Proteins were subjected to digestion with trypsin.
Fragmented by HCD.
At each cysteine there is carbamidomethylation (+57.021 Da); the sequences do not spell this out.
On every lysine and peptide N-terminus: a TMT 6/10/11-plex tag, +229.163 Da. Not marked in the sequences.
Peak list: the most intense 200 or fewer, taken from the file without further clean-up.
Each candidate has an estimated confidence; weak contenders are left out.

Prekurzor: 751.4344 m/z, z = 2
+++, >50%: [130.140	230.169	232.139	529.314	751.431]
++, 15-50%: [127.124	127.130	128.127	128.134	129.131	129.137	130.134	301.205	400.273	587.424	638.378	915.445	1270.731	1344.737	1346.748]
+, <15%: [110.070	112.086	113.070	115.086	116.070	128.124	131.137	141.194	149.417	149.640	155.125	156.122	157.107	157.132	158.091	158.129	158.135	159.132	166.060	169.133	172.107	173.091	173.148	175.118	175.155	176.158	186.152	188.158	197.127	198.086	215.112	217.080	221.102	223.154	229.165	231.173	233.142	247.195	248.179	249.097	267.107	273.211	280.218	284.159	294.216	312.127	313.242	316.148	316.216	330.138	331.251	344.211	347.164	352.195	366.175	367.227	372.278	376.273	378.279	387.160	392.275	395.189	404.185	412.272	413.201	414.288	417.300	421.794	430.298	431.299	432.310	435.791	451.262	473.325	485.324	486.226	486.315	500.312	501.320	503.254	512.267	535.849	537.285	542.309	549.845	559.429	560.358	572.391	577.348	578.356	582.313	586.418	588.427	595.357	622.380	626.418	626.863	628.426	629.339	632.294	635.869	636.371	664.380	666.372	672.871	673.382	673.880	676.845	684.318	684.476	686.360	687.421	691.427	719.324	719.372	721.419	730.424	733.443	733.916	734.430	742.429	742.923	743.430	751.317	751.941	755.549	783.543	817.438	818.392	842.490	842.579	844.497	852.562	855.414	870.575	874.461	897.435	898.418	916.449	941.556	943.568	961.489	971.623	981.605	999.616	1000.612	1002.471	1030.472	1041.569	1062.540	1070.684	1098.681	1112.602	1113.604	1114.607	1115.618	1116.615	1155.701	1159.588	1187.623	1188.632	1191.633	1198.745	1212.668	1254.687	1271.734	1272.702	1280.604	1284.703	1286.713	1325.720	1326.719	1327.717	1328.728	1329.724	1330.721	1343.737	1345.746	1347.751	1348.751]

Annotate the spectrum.
175.12 y(1) +R; 232.14 y(2) +G; 347.16 y(3) +D; 404.19 y(4) +G; 503.25 y(5) +V; 632.29 y(6) +E; 719.32 y(7) +S; 818.39 y(8) +V; 915.45 y(9) +P; 587.42 b(1) +K; 684.48 b(2) +P; 783.54 b(3) +V; 870.58 b(4) +S; 999.62 b(5) +E; 500.31 b(5)²⁺; 1098.68 b(6) +V; 549.85 b(6)²⁺; 1155.70 b(7) +G; 578.36 b(7)²⁺; 1270.73 b(8) +D; 635.87 b(8)²⁺; 664.38 b(9)²⁺ +G; 157.11 y(1)-H2O; 158.09 y(1)-NH3; 215.11 y(2)-NH3; 330.14 y(3)-NH3; 387.16 y(4)-NH3; 486.23 y(5)-NH3; 897.44 y(9)-H2O; 898.42 y(9)-NH3; 852.56 b(4)-H2O; 981.61 b(5)-H2O; 626.86 b(8)-H2O²⁺; 559.43 a(1); 755.55 a(3); 842.58 a(4); 971.62 a(5); 1070.68 a(6); 742.43 prec-H2O²⁺; 742.92 prec-NH3²⁺; 751.43 prec²⁺; 284.16 internal PVS; 316.15 internal VSE; 413.20 internal PVSE; 512.27 internal PVSEV; 112.09 imm. R-NH3; 230.17 tag ion; 127.12 tag reporter; 127.13 tag reporter; 128.12 tag reporter; 128.13 tag reporter; 128.13 tag reporter; 129.13 tag reporter; 129.14 tag reporter; 130.13 tag reporter; 130.14 tag reporter; 131.14 tag reporter; 231.17 tag ion iso1; 233.14 y(2) iso1; 588.43 b(1) iso1; 636.37 b(8)²⁺ iso1; 743.43 prec-NH3²⁺ iso1; 916.45 y(9) iso1; 1000.61 b(5) iso1; 1271.73 b(8) iso1

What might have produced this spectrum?
KPVSEVGDGR
Reliability: 0.99
Looks chimeric with: NPTSGPCSPK/2 at m/z 751.90, with 376.27 y(1); 473.33 y(2); 542.31 b(3); 560.36 y(3); 629.34 b(4); 686.36 b(5); 817.44 y(5); 874.46 y(6); 961.49 y(7); 1030.47 b(8); 1062.54 y(8); 1159.59 y(9)